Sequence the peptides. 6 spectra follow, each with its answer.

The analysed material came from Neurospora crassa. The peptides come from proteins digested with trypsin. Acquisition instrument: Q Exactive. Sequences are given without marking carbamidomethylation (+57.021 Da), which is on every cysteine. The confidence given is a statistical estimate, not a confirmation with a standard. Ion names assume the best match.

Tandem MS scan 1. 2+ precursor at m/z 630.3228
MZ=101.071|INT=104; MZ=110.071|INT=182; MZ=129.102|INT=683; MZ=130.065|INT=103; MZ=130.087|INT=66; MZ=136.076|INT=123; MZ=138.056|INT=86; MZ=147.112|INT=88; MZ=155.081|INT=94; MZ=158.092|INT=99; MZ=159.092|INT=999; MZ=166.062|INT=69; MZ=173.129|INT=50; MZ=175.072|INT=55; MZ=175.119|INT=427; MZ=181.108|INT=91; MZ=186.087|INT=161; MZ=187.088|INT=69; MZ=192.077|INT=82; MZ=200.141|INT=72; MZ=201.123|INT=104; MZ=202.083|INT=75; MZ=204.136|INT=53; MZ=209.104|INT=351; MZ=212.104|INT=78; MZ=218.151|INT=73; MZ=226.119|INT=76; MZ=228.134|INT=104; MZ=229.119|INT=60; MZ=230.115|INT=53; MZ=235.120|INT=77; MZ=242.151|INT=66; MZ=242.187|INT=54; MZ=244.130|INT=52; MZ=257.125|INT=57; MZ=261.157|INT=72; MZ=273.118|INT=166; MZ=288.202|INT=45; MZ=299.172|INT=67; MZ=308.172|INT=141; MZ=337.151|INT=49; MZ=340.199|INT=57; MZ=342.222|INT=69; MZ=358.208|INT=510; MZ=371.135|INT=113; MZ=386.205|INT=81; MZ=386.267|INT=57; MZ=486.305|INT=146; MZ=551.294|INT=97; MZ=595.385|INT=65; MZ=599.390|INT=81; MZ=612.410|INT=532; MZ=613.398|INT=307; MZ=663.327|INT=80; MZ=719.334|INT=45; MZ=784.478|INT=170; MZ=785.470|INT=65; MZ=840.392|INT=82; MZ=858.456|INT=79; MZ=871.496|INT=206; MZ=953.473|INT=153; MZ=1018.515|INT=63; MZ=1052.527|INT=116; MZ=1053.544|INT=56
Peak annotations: 147.11 = y1 | 204.14 = y2 | 261.16 = y3 | 358.21 = y4 | 486.31 = y5 | 599.39 = y6 | 784.48 = y8 | 871.50 = y9 | 129.10 = y1-H2O | 130.09 = y1-NH3 | 244.13 = y3-NH3 | 340.20 = y4-H2O | 371.14 = b3-H2O | 175.07 = a2 | 212.10 = PGG internal | 273.12 = SGQ internal | 299.17 = GQI internal | 386.21 = SGQI internal | 101.07 = immonium Q | 159.09 = immonium W
Potential peptides:
- DSWSGQIKPGGK: 0.99
Mods: none; Theoretical neutral mass: 1258.6306 Da; Species: Neurospora crassa

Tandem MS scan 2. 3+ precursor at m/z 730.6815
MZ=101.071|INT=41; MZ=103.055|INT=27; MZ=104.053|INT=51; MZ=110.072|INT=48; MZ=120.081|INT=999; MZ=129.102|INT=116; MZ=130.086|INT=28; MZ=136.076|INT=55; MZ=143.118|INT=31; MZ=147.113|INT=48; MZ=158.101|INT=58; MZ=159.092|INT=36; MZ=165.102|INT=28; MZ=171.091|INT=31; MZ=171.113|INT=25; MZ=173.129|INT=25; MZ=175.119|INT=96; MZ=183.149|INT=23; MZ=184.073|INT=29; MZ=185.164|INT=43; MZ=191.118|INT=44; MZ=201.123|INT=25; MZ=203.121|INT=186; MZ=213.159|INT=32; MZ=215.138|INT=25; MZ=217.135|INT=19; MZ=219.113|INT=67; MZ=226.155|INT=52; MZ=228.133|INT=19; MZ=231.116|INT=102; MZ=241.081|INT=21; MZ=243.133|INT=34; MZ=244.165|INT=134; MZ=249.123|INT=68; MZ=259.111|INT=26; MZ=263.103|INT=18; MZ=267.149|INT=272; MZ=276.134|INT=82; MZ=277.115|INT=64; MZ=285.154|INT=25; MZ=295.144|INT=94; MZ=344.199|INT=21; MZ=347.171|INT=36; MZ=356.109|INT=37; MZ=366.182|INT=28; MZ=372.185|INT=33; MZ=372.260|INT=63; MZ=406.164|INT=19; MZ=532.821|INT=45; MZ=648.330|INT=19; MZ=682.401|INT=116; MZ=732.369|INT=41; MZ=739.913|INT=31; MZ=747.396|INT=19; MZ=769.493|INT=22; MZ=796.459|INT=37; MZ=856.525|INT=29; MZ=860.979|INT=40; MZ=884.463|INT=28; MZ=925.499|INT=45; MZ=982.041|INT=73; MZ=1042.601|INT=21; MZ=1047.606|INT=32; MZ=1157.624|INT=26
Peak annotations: 147.11 = y1 | 244.17 = y2 | 372.26 = y3 | 769.49 = y7 | 856.53 = y8 | 1157.62 = y11 | 295.14 = b2 | 129.10 = y1-H2O | 130.09 = y1-NH3 | 226.16 = y2-H2O | 267.15 = a2 | 191.12 = AF-CO internal | 219.11 = AF internal | 228.13 = NL internal | 263.10 = FD internal | 285.15 = GNL internal | 372.19 = SGNL internal | 406.16 = FEE internal | 120.08 = immonium F
Potential peptides:
- FFFEEDAFDDASGNLIKPK: 0.90
Mods: none; Theoretical neutral mass: 2189.0317 Da; Species: Neurospora crassa

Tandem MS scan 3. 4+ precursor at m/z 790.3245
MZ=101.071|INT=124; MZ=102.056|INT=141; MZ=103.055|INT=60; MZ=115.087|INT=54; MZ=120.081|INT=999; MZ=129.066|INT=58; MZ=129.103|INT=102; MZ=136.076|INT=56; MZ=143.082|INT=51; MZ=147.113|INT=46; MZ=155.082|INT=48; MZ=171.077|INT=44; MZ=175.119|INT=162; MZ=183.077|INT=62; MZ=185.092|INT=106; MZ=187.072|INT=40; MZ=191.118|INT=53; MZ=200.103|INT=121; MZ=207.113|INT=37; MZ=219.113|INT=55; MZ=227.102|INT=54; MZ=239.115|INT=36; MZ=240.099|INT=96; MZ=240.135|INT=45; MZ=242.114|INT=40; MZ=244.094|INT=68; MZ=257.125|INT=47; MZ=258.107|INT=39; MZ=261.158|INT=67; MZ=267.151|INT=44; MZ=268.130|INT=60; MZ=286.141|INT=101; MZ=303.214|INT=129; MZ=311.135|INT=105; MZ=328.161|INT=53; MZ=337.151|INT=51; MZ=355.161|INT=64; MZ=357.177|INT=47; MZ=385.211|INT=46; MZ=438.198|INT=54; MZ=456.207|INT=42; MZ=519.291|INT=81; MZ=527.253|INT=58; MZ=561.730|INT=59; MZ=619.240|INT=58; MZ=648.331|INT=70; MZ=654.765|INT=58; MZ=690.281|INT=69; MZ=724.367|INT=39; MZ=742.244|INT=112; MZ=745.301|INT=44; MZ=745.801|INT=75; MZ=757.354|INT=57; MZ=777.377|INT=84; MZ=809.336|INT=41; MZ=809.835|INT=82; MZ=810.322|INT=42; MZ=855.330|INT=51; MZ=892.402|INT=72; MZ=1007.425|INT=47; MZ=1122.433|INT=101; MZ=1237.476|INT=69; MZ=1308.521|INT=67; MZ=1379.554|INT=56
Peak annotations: 175.12 = y1 | 303.21 = y2 | 519.29 = y4 | 648.33 = y5 | 777.38 = y6 | 892.40 = y7 | 1007.43 = y8 | 561.73 = y9^2 | 1237.48 = y10 | 619.24 = y10^2 | 1308.52 = y11 | 654.77 = y11^2 | 1379.55 = y12 | 690.28 = y12^2 | 742.24 = b6 | 855.33 = b7 | 745.30 = y13-H2O^2 | 745.80 = y13-NH3^2 | 809.34 = y14-H2O^2 | 809.84 = y14-NH3^2 | 757.35 = b7-H3PO4 | 115.09 = AA-CO internal | 143.08 = AA internal | 187.07 = AD internal | 191.12 = FA-CO internal | 200.10 = AQ internal | 219.11 = FA internal | 244.09 = EN internal | 257.13 = QQ internal | 258.11 = AAD internal | 328.16 = AQQ internal | 357.18 = ENL internal | 101.07 = immonium Q | 102.06 = immonium E | 120.08 = immonium F | 136.08 = immonium Y
Potential peptides:
- YPS(+79.97)AENLESSFFAQQAADDDDEESEKR: 0.95
Mods: phosphorylation on S3; Theoretical neutral mass: 3157.2673 Da; Species: Neurospora crassa

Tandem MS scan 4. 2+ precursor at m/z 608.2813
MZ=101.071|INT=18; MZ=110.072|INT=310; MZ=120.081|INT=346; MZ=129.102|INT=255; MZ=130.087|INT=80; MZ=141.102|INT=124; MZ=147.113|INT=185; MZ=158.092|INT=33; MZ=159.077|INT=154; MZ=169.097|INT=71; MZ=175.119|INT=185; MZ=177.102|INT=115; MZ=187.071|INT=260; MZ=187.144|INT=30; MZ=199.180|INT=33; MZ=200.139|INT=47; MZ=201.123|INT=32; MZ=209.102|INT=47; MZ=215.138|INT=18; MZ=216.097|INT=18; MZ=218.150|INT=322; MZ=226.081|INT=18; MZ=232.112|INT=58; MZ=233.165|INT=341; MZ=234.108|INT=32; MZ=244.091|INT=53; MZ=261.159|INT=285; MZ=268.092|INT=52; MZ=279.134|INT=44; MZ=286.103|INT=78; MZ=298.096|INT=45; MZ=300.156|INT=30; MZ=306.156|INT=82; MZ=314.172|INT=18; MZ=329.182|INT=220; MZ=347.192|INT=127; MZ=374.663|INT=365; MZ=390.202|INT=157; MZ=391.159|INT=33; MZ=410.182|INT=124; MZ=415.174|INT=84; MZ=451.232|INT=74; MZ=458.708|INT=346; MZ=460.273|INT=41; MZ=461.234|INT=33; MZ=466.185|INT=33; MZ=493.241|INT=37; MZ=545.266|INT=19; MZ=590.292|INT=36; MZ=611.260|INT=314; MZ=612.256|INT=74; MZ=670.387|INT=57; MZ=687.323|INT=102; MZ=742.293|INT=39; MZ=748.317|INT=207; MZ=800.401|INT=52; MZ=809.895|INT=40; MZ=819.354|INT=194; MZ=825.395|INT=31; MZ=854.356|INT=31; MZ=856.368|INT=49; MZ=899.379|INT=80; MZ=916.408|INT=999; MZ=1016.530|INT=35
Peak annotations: 175.12 = y1 | 451.23 = y3 | 611.26 = y4 | 748.32 = y5 | 374.66 = y5^2 | 819.35 = y6 | 410.18 = y6^2 | 916.41 = y7 | 458.71 = y7^2 | 187.07 = b2 | 300.16 = b3 | 158.09 = y1-NH3 | 899.38 = y7-NH3 | 159.08 = a2 | 141.10 = PA-CO internal | 169.10 = PA internal | 209.10 = AH internal | 298.10 = HC internal | 306.16 = PAH internal | 466.19 = PAHC internal | 742.29 = PAHCFE internal | 110.07 = immonium H | 120.08 = immonium F
Potential peptides:
- DAIPAHCFER: 0.99
Mods: only the fixed ones; Theoretical neutral mass: 1214.5502 Da; Species: Neurospora crassa

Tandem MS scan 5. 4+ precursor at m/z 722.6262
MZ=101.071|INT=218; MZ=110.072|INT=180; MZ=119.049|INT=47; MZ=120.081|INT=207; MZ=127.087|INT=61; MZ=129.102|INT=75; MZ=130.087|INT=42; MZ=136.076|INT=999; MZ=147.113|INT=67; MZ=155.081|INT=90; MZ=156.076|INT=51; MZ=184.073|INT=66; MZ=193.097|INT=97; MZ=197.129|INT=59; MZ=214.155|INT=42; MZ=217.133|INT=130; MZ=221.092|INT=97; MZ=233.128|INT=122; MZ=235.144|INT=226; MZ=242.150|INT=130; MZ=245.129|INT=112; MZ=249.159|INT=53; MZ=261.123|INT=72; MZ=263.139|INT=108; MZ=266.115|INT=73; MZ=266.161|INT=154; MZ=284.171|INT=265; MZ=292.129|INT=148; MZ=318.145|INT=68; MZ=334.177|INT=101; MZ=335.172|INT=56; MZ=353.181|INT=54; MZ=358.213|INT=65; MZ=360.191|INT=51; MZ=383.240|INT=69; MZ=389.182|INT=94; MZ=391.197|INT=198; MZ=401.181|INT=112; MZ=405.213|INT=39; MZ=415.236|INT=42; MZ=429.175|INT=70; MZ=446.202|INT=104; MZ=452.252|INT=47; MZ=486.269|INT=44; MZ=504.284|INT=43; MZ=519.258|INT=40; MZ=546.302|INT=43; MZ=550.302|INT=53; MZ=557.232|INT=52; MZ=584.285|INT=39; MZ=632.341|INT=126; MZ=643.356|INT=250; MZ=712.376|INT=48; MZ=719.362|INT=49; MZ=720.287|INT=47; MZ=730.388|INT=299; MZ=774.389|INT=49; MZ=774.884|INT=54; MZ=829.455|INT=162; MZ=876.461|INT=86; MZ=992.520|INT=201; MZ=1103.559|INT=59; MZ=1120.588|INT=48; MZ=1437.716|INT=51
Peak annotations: 147.11 = y1 | 284.17 = y2 | 383.24 = y3 | 546.30 = y4 | 643.36 = y5 | 730.39 = y6 | 829.46 = y7 | 415.24 = y7^2 | 992.52 = y8 | 1120.59 = y9 | 1437.72 = y12 | 719.36 = y12^2 | 263.14 = b2 | 391.20 = b3 | 504.28 = b4 | 632.34 = b6 | 876.46 = b8 | 129.10 = y1-H2O | 130.09 = y1-NH3 | 266.16 = y2-H2O | 1103.56 = y9-NH3 | 774.39 = y13-H2O^2 | 774.88 = y13-NH3^2 | 245.13 = b2-H2O | 486.27 = b4-H2O | 235.14 = a2 | 127.09 = GP-CO internal | 155.08 = GP internal | 193.10 = GY-CO internal | 214.16 = QI-CO internal | 221.09 = GY internal | 233.13 = PY-CO internal | 242.15 = QI internal | 261.12 = PY internal | 292.13 = YQ internal | 318.15 = GPY internal | 334.18 = LGY internal | 358.21 = PFL internal | 360.19 = PYV internal | 389.18 = PYQ internal | 405.21 = YQI internal | 446.20 = QGPY internal | 101.07 = immonium Q | 110.07 = immonium H | 120.08 = immonium F | 136.08 = immonium Y
Potential peptides:
- VYQIGAPFLGYLQGPYQYVSPYVHK: 0.99
Mods: none; Theoretical neutral mass: 2886.4745 Da; Species: Neurospora crassa

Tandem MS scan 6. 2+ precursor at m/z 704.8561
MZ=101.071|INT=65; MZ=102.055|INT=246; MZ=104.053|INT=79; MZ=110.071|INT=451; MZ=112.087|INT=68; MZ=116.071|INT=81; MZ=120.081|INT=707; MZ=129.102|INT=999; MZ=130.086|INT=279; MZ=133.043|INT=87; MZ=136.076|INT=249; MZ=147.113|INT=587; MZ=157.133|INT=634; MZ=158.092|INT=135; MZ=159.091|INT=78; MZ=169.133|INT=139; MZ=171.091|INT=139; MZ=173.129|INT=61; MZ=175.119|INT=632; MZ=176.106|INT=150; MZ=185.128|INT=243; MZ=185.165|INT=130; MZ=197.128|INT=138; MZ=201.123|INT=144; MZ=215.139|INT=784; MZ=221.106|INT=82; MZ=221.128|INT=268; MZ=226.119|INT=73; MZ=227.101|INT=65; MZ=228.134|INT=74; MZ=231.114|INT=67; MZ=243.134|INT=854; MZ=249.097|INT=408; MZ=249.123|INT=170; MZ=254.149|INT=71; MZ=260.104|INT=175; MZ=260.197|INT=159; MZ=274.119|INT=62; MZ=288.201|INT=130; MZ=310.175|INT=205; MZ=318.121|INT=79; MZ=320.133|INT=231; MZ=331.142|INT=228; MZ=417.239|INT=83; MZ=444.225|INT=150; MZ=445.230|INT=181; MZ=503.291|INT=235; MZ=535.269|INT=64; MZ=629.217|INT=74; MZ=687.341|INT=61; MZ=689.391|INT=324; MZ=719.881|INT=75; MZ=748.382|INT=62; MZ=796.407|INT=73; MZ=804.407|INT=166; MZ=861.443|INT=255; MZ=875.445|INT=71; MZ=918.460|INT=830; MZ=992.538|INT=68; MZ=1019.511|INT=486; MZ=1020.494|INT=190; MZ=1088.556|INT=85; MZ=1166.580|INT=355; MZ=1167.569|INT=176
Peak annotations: 175.12 = y1 | 503.29 = y4 | 689.39 = y6 | 861.44 = y8 | 918.46 = y9 | 1019.51 = y10 | 1166.58 = y11 | 243.13 = b2 | 158.09 = y1-NH3 | 215.14 = a2 | 101.07 = immonium Q | 102.06 = immonium E | 112.09 = immonium R-NH3 | 120.08 = immonium F
Potential peptides:
- IEFTGGDSVQVTR: 0.99
Mods: none; Theoretical neutral mass: 1407.6994 Da; Species: Neurospora crassa